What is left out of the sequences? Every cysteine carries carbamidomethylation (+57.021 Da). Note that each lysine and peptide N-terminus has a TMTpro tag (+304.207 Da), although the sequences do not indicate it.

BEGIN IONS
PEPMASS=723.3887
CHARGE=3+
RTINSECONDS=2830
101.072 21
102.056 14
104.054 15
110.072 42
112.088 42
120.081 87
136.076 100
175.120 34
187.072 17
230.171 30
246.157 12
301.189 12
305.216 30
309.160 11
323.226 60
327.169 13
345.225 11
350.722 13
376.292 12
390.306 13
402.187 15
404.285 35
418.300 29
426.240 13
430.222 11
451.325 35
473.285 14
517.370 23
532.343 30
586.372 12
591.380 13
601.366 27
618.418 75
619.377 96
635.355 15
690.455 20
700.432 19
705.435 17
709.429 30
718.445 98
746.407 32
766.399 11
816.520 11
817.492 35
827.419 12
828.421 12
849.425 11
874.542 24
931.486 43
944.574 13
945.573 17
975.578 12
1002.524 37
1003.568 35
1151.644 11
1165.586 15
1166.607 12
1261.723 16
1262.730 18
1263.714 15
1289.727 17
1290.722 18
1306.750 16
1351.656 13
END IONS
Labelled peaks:
- immonium Q, 101.07
- immonium E, 102.06
- immonium R-NH3, 112.09
- immonium Y, 136.08
- y(1), 175.12
- int. GE, 187.07
- y(2), 246.16
- whole tag, 305.22
- y(3), 345.23
- a(1), 390.31
- b(1), 418.30
- y(4), 473.29
- b(2), 532.34
- y(5), 586.37
- a(3), 591.38
- b(3)-H2O, 601.37
- b(3), 619.38
- a(4), 690.46
- b(4)-H2O, 700.43
- b(4), 718.45
- y(6), 746.41
- y(14)-H2O^2+, 766.40
- b(6), 874.54
- y(8), 931.49
- y(9), 1002.52
- b(7), 1003.57
- y(10), 1165.59
- y(12), 1351.66
Likeliest peptide: LNSVVGEYANACLQVAR
Probability: 99%
Could also be: none found
Molecular formula: C87[13C]7H155N25[15N]2O29S
Explained intensity: 52%
Cleavages seen: 15 of 16
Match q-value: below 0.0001
Protein: Isoamyl acetate-hydrolyzing esterase 1 homolog (Iah1, Q9DB29)
Position in protein: 155-171
Species: Mus musculus
Observed mass: 2167.144 Da

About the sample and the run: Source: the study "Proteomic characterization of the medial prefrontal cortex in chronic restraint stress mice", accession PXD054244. The sample was prepared from Mus musculus. Protein cleavage by trypsin. Tandem mass spectra were obtained on Orbitrap Fusion Lumos.